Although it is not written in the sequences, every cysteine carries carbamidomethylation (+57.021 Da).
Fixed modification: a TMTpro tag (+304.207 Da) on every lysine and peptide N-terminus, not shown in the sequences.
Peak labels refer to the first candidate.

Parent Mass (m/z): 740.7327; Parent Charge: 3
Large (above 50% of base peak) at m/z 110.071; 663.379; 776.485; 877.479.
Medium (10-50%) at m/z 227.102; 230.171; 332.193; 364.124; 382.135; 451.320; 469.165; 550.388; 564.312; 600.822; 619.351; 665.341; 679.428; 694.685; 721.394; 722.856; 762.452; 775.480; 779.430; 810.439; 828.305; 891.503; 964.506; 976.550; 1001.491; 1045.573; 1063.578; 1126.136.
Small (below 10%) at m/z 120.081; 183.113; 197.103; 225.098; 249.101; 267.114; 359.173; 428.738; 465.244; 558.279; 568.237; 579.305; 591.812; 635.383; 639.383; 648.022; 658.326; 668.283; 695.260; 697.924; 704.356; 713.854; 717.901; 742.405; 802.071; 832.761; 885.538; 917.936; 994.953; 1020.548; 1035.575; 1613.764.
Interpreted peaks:
451.320,y1 +K
550.388,y2 +V
679.428,y3 +E
776.485,y4 +P
891.503,y5 +D
1020.548,y6 +E
579.305,y7++ +H
465.244,b1 +C
564.312,b2 +V
663.379,b3 +V
762.452,b4 +V
877.479,b5 +D
976.550,b6 +V
1063.578,b7 +S
600.822,b8++ +H
665.341,b9++ +E
722.856,b10++ +D
1045.573,b7-H2O
591.812,b8-H2O++
713.854,b10-H2O++
635.383,a3
1035.575,a7
197.103,int(SH-CO)
225.098,int(SH)
227.102,int(PE)
364.124,int(HED-H2O)
382.135,int(HED)
469.165,int(SHED)
110.071,immonium H
First choice: CVVVDVSHEDPEVK
Confidence: high
Error: +0.4 ppm
Matched intensity: 69%
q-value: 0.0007
Observed mass: 2219.176 Da
Peptide ends: one end was not made by the enzyme

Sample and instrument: The biological source of the sample is Homo sapiens. Experimental condition: run type: fraction series; material: spinal cord tissue; extract: high-pH reversed-phase peptide fraction; fraction: 60. Proteins were digested with trypsin. Instrument = Orbitrap Astral; fragmentation = HCD.